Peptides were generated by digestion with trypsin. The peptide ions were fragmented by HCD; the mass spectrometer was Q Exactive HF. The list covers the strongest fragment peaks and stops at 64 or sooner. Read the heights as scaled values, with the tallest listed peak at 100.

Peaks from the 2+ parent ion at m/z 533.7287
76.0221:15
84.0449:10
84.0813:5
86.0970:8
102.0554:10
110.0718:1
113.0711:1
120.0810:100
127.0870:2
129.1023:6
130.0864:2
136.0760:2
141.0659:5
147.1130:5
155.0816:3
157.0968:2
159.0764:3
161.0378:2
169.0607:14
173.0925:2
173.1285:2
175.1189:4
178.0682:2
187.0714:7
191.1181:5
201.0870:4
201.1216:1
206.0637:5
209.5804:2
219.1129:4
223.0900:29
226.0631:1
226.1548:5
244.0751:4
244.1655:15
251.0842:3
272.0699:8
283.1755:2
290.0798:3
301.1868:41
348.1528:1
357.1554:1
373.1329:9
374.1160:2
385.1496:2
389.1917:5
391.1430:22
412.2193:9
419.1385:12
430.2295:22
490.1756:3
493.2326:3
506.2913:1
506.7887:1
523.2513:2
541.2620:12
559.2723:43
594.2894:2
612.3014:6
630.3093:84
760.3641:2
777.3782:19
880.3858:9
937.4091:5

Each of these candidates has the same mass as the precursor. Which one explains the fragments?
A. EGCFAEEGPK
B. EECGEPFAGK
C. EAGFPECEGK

Option A: EGCFAEEGPK. Count of matched b and y ions: 12 for A, 2 for B and 3 for C.

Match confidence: very strong
Ion assignments: [(84.0449, "imm. E-H2O"), (84.0813, "imm. K-NH3"), (102.0554, "a1"), (120.0810, "imm. F"), (127.0870, "internal-GP-CO"), (129.1023, "y1-H2O"), (130.0864, "y1-NH3"), (147.1130, "y1"), (155.0816, "internal-GP"), (159.0764, "a2"), (161.0378, "internal-GC"), (169.0607, "b2-H2O"), (173.0925, "internal-AE-CO"), (187.0714, "b2"), (191.1181, "internal-FA-CO"), (201.0870, "internal-AE"), (219.1129, "internal-FA"), (223.0900, "internal-CF-CO"), (226.1548, "y2-H2O"), (244.1655, "y2"), (251.0842, "internal-CF"), (272.0699, "b3-H2O"), (283.1755, "y3-H2O"), (290.0798, "b3"), (301.1868, "y3"), (348.1528, "internal-FAE"), (389.1917, "y7++"), (412.2193, "y4-H2O"), (419.1385, "b4-H2O"), (430.2295, "y4"), (490.1756, "b5-H2O"), (541.2620, "y5-H2O"), (559.2723, "y5"), (612.3014, "y6-H2O"), (630.3093, "y6"), (777.3782, "y7"), (880.3858, "y8"), (937.4091, "y9")]